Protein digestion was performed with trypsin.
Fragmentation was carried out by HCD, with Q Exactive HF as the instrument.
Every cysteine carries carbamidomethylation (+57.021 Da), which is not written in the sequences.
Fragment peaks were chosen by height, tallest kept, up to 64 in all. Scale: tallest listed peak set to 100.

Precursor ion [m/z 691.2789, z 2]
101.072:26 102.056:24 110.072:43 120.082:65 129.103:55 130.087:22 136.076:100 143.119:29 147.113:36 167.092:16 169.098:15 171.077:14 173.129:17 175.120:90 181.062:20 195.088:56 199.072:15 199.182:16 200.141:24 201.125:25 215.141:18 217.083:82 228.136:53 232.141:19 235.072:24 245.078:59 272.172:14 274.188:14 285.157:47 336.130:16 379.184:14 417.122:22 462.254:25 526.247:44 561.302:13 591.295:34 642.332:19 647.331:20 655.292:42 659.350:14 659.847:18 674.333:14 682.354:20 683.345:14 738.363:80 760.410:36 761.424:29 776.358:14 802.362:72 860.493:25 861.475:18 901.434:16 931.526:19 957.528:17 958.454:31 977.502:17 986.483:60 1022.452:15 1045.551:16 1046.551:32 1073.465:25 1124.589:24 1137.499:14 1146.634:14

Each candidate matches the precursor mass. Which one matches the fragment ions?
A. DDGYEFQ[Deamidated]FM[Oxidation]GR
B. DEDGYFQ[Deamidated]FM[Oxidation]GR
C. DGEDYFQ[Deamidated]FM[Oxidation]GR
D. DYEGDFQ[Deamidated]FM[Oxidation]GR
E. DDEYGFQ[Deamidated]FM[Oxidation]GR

Option B, DEDGYFQ[Deamidated]FM[Oxidation]GR. Per candidate, the matched b and y ions number 5 for A, 8 for B, 6 for C, 5 for D and 6 for E.

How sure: almost certain, 99%
Fragment ions: 102.06 imm(E) | 120.08 imm(F) | 136.08 imm(Y) | 175.12 y1 | 217.08 a2 | 232.14 y2 | 245.08 b2 | 417.12 b4 | 526.25 y4 | 591.30 y5-CH4SO | 655.29 y5 | 738.36 y6-CH4SO | 802.36 y6 | 958.45 y8-CH4SO | 1022.45 y8